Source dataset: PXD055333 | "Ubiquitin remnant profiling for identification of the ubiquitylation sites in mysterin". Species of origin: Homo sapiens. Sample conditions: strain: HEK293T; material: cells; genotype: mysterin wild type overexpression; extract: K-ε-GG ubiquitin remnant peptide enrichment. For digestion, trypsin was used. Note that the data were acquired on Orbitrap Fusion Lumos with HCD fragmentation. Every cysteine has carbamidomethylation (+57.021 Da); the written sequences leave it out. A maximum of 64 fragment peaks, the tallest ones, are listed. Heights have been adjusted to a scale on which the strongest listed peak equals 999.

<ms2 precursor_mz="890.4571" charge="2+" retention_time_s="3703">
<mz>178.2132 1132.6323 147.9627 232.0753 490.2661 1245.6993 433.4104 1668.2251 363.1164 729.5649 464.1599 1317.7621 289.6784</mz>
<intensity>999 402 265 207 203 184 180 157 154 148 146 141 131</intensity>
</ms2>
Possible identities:
#1 CAMTALSSK(+114.04)LISQQK	probable
Modifications: a diglycine remnant of ubiquitin on K9 | Elemental formula: C73H130N22O25S2 | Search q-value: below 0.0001 | Source protein: T-complex protein 1 subunit eta (CCT7, Q99832) | Residues: 158-172 | Measured neutral mass: 1778.900 Da | Order not fixed by the main ion series: C1-A2, S7-I11, S12-K15
Fragment ions: y_9+ 1132.6323; b_2+ 232.0753; y_4+ 490.2661; y_10+ 1245.6993; b_3+ 363.1164; b_4+ 464.1599